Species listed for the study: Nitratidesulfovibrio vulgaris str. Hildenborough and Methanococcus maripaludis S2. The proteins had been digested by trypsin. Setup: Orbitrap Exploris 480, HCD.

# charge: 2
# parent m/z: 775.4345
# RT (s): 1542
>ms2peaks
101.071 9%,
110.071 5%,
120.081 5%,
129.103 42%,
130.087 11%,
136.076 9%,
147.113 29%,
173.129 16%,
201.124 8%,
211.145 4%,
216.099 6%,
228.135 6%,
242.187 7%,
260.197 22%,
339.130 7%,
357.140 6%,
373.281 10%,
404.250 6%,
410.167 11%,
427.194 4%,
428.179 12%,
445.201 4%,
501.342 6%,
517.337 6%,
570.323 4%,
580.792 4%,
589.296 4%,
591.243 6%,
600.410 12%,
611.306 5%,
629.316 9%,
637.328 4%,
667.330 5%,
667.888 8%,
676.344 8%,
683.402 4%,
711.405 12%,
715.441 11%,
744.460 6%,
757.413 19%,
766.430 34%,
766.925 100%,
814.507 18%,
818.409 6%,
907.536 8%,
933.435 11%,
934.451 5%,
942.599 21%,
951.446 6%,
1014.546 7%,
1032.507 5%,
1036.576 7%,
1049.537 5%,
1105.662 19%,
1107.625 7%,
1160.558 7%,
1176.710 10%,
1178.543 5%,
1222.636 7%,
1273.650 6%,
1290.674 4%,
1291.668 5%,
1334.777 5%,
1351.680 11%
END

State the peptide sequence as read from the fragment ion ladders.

The 2+ precursor at m/z 775.4345 corresponds to a neutral mass of 1548.854 Da.

y series, read from the C-terminus, beginning at water plus a proton (19.018):
y1 147.113: +128.095 = K
y2 260.197: +113.084 = L/I
y3 373.281: +113.084 = L/I
y4 501.342: +128.061 = Q
y5 600.410: +99.068 = V
y6 715.441: +115.031 = D
y7 814.507: +99.066 = V
y8 942.599: +128.092 = K
y9 1105.662: +163.063 = Y
y10 1176.710: +71.048 = A
y12 1334.777: +158.067 = possibly A + S, or G + T (order not shown)
Whole peptide (MH+) minus the last y ion: 215.08 = possibly N + T, or Q + S (order not shown)

b series read N-terminus first; origin at a proton (1.007):
b2 216.099: +215.092 = possibly N + T, or Q + S (order not shown)
b? 445.201: +229.102 = possibly Q + T (order not shown)
b? 1049.537: +604.336 = an unassigned stretch
b? 1290.674: +241.137 = possibly L/I + Q (order not shown)
The last b ion falls 241.18 short of MH+ minus water, which corresponds to possibly K + L/I (order not shown)

Reading, N- to C-terminus: [gap 215.092][gap 158.067]AYKVDVQLLK (unresolved stretches are given as masses). L stands for leucine or isoleucine, which have the same mass.

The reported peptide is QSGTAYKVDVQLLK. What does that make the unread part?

The gap of 215.092 is QS, calculated 215.091.
The gap of 158.067 is GT, calculated 158.069.
Whole peptide: calculated 1548.851 Da, measured 1548.854.

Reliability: 99%
Peak assignments:
147.113 → y1
260.197 → y2
373.281 → y3
501.342 → y4
600.410 → y5
715.441 → y6
814.507 → y7
942.599 → y8
1105.662 → y9
1176.710 → y10
1334.777 → y12
667.888 → y12++
711.405 → y13++
216.099 → b2
445.201 → b5
1049.537 → b10
589.296 → b11++
1290.674 → b12
129.103 → y1-H2O
130.087 → y1-NH3
242.187 → y2-H2O
357.140 → b4-NH3
427.194 → b5-H2O
428.179 → b5-NH3
591.243 → b6-NH3
818.409 → b8-NH3
933.435 → b9-NH3
1032.507 → b10-NH3
1160.558 → b11-NH3
580.792 → b11-NH3++
1273.650 → b12-NH3
637.328 → b12-NH3++
101.071 → a1
766.430 → precursor-H2O++
766.925 → precursor-NH3++
228.135 → internal-VQ
136.076 → Y immonium
1291.668 → b12 13C
Likely co-fragmented peptide: SIEDAEYLVEKGAK (2+, m/z 776.40): b2 201.124, y7 744.460, y9 1036.576, y11 1222.636, y12 1351.680